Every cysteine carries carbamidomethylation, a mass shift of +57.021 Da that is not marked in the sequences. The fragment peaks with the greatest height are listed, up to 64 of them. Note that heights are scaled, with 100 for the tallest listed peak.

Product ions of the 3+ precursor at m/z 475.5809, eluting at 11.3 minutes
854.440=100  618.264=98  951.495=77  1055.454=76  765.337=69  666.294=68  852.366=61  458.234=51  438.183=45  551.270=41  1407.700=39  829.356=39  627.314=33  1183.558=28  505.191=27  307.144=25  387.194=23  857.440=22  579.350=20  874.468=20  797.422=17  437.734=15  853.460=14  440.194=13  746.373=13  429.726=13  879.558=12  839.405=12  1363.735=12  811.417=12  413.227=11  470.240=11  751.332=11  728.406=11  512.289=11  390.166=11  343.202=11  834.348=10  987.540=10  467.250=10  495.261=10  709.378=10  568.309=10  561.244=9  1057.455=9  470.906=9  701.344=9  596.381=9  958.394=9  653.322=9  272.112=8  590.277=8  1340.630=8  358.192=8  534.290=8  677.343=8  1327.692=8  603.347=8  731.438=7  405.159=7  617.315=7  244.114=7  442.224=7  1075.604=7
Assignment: KLKPEYDIMCK
Confidence: 99%
Also possible: none in contention
Modified residues: only the fixed ones | Theoretical neutral mass: 1423.7203 Da | Error: +0.4 ppm | Cleavages seen: 8 of 10 | Source protein: Obg-like ATPase 1 (Ola1, Q9CZ30) | Position in protein: 178-188 | Organism: Mus musculus | Precursor neutral mass: 1423.721 Da
Assignments: y2 +CK at 307.144, y3 +M at 438.183, y4 +I at 551.270, y5 +D at 666.294, y6 +Y at 829.356, y7 +E at 958.394, y8 +P at 1055.454, y9 +K at 1183.558, b5 at 596.381, b7 +YD at 874.468, b7^2 at 437.734, b8 +I at 987.540, b5-17 at 579.350, b7-17 at 857.440, PEY internal at 390.166, IMC internal at 405.159, PEYD internal at 505.191

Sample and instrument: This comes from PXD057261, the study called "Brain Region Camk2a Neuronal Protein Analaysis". Sample source (organism): Mus musculus. Conditions of this sample: extract: BONCAT-labelled protein enrichment (DBCO beads). The digesting enzyme was trypsin. MS/MS acquired on timsTOF Pro.